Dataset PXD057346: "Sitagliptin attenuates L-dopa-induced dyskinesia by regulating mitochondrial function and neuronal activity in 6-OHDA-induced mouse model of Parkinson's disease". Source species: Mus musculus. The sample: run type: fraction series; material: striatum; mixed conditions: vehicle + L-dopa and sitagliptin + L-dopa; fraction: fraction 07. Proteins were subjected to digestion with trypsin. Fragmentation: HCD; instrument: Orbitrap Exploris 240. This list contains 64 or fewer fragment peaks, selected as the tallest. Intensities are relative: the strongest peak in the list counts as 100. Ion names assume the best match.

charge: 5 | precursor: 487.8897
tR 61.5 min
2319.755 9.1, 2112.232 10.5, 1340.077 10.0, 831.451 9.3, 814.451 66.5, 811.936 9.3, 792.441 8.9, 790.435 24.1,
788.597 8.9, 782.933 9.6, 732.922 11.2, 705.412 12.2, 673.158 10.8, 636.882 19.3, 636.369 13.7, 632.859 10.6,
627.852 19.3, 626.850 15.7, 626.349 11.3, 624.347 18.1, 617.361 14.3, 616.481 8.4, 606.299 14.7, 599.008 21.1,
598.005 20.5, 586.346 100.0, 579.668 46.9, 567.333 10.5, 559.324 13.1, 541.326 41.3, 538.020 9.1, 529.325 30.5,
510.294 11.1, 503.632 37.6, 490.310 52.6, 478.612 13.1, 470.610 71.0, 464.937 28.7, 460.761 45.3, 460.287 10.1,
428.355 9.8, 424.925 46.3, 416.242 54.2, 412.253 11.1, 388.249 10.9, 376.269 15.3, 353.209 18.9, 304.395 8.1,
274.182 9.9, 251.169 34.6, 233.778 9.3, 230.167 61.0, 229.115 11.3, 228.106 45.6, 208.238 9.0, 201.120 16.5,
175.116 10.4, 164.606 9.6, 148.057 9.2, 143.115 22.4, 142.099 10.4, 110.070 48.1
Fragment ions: 110.070 = immonium H; 201.120 = internal LD-CO; 229.115 = internal LD; 230.167 = cleaved tag; 376.269 = y1; 388.249 = a1; 416.242 = b1; 424.925 = y7^3; 470.610 = y8^3; 490.310 = y2; 503.632 = y9^3; 529.325 = b2; 541.326 = y10^3; 579.668 = y11^3; 586.346 = b3; 617.361 = y12^3; 636.369 = y13^3; 636.882 = y7^2; 705.412 = y8^2; 814.451 = b5
Best hit: (+229.16)-WIGLDLVHGK(+229.16)PRDNK(+229.16) (confidence 99%)
Mods: a TMT 6/10/11-plex tag on the N-terminus, a TMT 6/10/11-plex tag on K10 and a TMT 6/10/11-plex tag on K15 | Explained intensity: 55% | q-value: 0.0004 | Source protein: T-complex protein 1 subunit alpha (Tcp1, P11983) | Protein positions: 485-499 | Species: Mus musculus | Neutral mass: 2434.412 Da | Residues whose order the peaks leave open: G9-D13